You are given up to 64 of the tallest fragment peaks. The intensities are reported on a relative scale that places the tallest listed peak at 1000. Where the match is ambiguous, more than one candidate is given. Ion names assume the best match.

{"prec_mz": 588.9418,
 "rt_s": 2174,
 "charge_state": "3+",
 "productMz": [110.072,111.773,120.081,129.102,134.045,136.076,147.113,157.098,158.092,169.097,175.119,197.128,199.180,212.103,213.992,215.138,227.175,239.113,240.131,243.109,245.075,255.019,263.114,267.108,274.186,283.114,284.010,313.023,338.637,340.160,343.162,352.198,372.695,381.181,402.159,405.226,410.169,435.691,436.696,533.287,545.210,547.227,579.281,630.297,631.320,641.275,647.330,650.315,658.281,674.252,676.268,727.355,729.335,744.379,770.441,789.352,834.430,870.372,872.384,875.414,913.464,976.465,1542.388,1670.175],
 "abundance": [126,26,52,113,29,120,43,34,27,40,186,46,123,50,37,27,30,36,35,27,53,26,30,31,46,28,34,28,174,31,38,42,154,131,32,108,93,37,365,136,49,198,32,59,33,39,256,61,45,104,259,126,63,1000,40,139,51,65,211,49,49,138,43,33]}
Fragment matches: 175.119 = y1 +R | 274.186 = y2 +V | 405.226 = y3 +M | 533.287 = y4 +Q | 647.330 = y5 +N | 744.379 = y6 +P | 372.695 = y6²⁺ | 875.414 = y7 +M | 976.465 = y8 +T | 410.169 = b3 +(+42.01)-THE | 547.227 = b4 +H | 676.268 = b5 +E | 338.637 = b5²⁺ | 789.352 = b6 +I | 158.092 = y1-NH3 | 630.297 = y5-NH3 | 727.355 = y6-NH3 | 263.114 = b2-H2O | 872.384 = b7-H2O | 436.696 = b7-H2O²⁺ | 197.128 = internal IT-H2O | 212.103 = internal PN | 215.138 = internal IT | 239.113 = internal HE-CO | 243.109 = internal NQ | 267.108 = internal HE | 340.160 = internal PNQ | 110.072 = immonium H
ID: (+42.01)-THEHEITMPNQMVR
Reliability: firm
Other contenders: -
Chemical formula: C73H117N23O24S2 | Precursor error: -2.7 ppm | Explained intensity: 69% | Protein: Gamma-aminobutyric acid receptor subunit epsilon (GABRE, P78334) | Protein positions: 163-176 | Protein's organism: Homo sapiens | Order not fixed by the main ion series: T1-E3

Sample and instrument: Sample source (organism): Homo sapiens. Proteins were cut into peptides with trypsin. Acquired with HCD fragmentation.